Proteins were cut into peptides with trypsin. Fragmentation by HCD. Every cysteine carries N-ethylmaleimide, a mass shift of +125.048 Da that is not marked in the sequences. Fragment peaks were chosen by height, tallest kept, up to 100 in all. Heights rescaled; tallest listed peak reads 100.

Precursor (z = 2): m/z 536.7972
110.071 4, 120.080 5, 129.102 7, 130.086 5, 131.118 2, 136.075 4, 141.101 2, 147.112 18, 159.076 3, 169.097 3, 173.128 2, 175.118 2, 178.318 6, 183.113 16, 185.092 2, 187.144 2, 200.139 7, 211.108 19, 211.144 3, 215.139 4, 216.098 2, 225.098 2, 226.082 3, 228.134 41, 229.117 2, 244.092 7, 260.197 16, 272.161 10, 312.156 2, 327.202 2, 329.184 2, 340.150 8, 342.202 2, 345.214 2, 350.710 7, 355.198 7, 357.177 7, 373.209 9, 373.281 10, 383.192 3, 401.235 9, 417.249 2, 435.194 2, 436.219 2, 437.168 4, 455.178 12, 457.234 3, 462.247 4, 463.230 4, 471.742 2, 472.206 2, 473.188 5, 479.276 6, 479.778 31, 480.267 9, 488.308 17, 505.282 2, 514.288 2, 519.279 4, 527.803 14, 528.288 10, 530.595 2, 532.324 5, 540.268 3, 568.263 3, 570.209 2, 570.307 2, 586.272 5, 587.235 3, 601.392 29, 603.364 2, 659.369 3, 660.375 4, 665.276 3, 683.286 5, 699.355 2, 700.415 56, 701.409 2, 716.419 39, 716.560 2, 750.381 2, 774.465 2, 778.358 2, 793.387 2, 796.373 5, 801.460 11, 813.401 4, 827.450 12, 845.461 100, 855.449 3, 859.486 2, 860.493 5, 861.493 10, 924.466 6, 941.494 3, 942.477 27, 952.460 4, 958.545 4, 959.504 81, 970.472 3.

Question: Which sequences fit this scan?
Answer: LNEDLDILK (high, 99%)

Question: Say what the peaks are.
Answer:
y7+: 845.46
y8+: 959.50
b2+: 228.13
y6+: 716.42
y5+: 601.39
y8-NH3+: 942.48
b2-NH3+: 211.11
y1+: 147.11
y4+: 488.31
y2+: 260.20
y7-H2O+: 827.45
b4-NH3+: 455.18
parent-NH3++: 528.29
y3+: 373.28
b3-NH3+: 340.15
a2+: 200.14
NE internal: 244.09
b3+: 357.18
y1-H2O+: 129.10
EDLD internal: 473.19
y1-NH3+: 130.09
b6-NH3+: 683.29
b7-NH3+: 796.37
b7+: 813.40
b5-NH3+: 568.26
y8-H2O+: 941.49
NE-H2O internal: 226.08
DL internal: 229.12
b4+: 472.21
LDI internal: 342.20
a3+: 329.18
NE-CO internal: 216.10
y8-NH3++: 471.74